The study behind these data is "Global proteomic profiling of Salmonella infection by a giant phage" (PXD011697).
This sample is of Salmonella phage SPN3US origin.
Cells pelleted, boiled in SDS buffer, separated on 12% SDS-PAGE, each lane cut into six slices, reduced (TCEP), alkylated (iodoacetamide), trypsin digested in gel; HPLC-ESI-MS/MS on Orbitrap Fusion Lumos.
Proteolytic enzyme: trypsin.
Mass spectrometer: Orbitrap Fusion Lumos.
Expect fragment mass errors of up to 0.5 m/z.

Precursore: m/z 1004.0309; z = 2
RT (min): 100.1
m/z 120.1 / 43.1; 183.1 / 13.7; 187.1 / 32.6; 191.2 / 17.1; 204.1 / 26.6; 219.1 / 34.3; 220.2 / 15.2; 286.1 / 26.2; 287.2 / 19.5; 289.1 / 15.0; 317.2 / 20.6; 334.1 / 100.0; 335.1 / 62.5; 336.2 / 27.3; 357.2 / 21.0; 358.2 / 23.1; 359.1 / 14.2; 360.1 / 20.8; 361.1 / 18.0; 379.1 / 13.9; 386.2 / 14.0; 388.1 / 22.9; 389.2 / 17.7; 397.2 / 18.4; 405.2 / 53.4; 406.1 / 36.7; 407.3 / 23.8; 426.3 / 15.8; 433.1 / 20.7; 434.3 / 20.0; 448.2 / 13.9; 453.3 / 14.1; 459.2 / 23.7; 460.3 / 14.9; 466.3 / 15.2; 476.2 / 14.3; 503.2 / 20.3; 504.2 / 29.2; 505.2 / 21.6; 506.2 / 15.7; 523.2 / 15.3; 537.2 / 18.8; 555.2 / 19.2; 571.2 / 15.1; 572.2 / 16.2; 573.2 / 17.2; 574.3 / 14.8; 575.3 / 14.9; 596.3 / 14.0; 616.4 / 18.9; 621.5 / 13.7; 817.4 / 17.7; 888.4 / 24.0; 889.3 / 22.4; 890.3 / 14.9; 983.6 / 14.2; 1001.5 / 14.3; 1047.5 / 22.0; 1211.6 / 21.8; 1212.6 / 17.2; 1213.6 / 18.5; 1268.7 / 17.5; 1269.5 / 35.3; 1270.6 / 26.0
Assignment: [-17.0265]-QLATSAIEYPPSLFVM[+15.9949]IK
Match probability: 0.90
Other contenders: none
Mods: cyclisation to pyroglutamate on the N-terminus and oxidation on M16
Mass error: +1.9 ppm
Bond coverage: 3 of 17
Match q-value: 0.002
Protein: Uncharacterized protein (SPN3US_0257, G5DF00)
Protein positions: 237-254
Taxon: Salmonella phage
Residues whose order the peaks leave open: Q1-T4, S5-A6, I7-Y9, P10-K18
Peak identities: Imm-F at 120.1; b4-H2O at 379.1; b4 at 397.2; b5-H2O at 466.3; b6-H2O at 537.2; b6 at 555.2; y9 at 1047.5